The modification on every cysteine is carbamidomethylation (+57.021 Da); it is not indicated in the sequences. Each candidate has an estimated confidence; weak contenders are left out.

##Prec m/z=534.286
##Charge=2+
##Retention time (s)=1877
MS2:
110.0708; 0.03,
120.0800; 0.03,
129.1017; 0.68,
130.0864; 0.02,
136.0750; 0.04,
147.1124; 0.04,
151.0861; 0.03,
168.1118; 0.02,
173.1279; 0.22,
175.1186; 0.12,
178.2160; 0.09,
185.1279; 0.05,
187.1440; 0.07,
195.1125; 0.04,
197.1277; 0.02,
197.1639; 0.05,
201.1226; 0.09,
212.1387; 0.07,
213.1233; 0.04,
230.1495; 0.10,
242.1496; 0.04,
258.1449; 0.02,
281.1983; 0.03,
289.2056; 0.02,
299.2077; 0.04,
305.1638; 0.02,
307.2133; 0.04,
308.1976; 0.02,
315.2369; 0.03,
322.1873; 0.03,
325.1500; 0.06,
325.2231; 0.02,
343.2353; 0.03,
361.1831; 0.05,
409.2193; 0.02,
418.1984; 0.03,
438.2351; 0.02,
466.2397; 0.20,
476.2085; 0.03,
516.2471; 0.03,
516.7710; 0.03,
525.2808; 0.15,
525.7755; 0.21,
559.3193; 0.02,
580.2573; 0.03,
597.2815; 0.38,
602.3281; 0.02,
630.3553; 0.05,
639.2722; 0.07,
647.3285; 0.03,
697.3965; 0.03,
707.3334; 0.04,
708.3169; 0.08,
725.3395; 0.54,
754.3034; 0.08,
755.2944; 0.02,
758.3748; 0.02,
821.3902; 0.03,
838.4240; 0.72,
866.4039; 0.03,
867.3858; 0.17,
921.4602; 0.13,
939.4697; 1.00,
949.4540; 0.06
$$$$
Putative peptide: KTIQMGSFR
Confidence: 0.99
Formula: C46H78N14O13S
Theoretical neutral mass: 1066.5593 Da
Backbone bonds with an ion: 8 of 8
Precursor neutral mass: 1066.557 Da
Annotated peaks: 175.12 -> y1, 322.19 -> y2, 409.22 -> y3, 466.24 -> y4, 597.28 -> y5, 725.34 -> y6, 838.42 -> y7, 939.47 -> y8, 230.15 -> b2, 343.24 -> b3, 602.33 -> b5, 305.16 -> y2-NH3, 580.26 -> y5-NH3, 707.33 -> y6-H2O, 708.32 -> y6-NH3, 821.39 -> y7-NH3, 921.46 -> y8-H2O, 212.14 -> b2-H2O, 213.12 -> b2-NH3, 325.22 -> b3-H2O, 315.24 -> a3, 525.28 -> precursor-H2O^2, 525.78 -> precursor-NH3^2, 242.15 -> internal IQ, 120.08 -> imm F

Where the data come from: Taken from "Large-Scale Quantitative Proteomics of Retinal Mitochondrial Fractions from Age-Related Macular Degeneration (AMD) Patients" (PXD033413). Taxonomy: Homo sapiens. The digestion used trypsin. These spectra were measured on Orbitrap Fusion Lumos.